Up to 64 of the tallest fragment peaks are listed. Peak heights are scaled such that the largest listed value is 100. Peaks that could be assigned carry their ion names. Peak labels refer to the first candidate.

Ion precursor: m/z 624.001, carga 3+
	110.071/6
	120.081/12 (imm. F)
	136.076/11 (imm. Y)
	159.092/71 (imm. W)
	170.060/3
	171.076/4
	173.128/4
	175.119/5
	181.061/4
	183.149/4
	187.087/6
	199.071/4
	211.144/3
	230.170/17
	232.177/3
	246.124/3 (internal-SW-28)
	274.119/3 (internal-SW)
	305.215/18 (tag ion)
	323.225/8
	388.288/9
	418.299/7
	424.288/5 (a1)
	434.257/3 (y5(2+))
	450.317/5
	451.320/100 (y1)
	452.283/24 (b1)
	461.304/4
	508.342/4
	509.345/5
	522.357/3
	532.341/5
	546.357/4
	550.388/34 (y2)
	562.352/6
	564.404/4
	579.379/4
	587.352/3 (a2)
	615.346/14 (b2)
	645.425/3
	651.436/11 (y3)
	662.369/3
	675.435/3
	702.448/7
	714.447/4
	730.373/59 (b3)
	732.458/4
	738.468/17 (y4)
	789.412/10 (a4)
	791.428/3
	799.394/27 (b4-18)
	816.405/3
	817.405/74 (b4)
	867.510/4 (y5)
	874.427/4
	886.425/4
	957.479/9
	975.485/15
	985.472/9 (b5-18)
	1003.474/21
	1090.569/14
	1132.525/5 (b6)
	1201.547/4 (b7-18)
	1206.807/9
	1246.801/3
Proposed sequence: [TMTpro]-FYDSWESTVK[TMTpro]
ID confidence: 0.99
Modifications: a TMTpro tag on the N-terminus and a TMTpro tag on K10; Formula: C75[13C]14H130N14[15N]4O25; Bonds covered: 9 of 9; From protein: Serine/threonine-protein kinase WNK1 (Wnk1, P83741); Taxon: Mus musculus; Measured neutral mass: 1868.981 Da; Order not shown by the fragments: none

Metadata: The origin of the sample is Mus musculus. The sample: material: chondrocytes; extract: total protein (unenriched); fraction: 08. Protease used: trypsin. Instrument | Orbitrap Fusion Lumos.